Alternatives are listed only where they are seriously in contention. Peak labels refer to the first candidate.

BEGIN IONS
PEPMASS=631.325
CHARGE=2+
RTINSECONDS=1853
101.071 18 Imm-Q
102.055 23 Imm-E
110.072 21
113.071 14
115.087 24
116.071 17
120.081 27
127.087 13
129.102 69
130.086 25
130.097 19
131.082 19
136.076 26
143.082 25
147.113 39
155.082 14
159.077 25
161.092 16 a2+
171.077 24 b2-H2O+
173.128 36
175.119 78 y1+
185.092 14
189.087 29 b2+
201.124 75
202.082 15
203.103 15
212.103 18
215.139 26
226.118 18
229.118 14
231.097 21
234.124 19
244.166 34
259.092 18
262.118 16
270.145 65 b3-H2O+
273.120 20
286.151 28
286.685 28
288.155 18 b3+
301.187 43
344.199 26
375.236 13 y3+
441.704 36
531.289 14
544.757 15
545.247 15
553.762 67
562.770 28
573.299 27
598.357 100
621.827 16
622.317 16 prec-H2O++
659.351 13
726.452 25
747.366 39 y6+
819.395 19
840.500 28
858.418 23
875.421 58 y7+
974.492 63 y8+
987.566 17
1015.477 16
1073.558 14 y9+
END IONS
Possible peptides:
1) STVVQNEESIR [0.99]
Molecular formula: C51H88N16O21
Intensity explained: 26%
Bonds covered: 6 of 10
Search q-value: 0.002
Source protein: Outer segment 5 (Oseg5, Q9VII8)
Position in protein: 156-166
Protein's organism: Drosophila melanogaster
Observed mass: 1260.635 Da

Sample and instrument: Material from Drosophila melanogaster was analysed. Cleavage enzyme: trypsin. Spectra were recorded on Q Exactive using HCD fragmentation.